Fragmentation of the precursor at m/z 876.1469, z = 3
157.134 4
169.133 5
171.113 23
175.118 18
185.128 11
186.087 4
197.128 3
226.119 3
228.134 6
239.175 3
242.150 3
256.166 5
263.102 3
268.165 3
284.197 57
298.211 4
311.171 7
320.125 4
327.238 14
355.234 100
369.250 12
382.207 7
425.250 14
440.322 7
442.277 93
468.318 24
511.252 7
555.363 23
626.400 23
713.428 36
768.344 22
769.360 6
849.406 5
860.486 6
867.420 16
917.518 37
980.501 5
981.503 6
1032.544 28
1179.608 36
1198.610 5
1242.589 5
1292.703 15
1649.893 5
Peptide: AVLAIPVNAEGAEVLFDGFSALPGLR, 99%
Monoisotopic mass: 2625.4166 Da | Matched intensity: 85% | Source protein: Uncharacterized protein (SPO3627, Q5LMD7) | Location: 118-143 | Protein's organism: Ruegeria pomeroyi | Observed mass: 2625.419 Da
Fragment ions: 175.118 y1, 442.277 y4, 555.363 y5, 626.400 y6, 713.428 y7, 860.486 y8, 917.518 y9, 1032.544 y10, 1179.608 y11, 1292.703 y12, 171.113 b2, 284.197 b3, 355.234 b4, 468.318 b5, 425.250 y4-17, 327.238 a4, 440.322 a5, 157.134 internal LA-28, 169.133 internal PV-28, 185.128 internal LA, 186.087 internal NA, 197.128 internal PV, 263.102 internal FD, 268.165 internal LPG, 298.211 internal LAI, 311.171 internal PVN, 320.125 internal FDG, 382.207 internal PVNA, 511.252 internal PVNAE

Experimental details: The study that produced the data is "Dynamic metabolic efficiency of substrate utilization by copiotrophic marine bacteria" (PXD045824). Species in the dataset: Alteromonas macleodii and Ruegeria pomeroyi DSS-3. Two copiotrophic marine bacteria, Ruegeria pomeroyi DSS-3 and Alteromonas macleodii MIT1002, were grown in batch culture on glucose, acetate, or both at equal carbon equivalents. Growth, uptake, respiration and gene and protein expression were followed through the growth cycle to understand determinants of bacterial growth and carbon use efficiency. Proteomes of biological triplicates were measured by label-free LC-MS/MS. Experimental condition: strain: DSS-3; material: cells; medium: acetate. Proteolysis: trypsin. What were the spectra measured on? Orbitrap Fusion.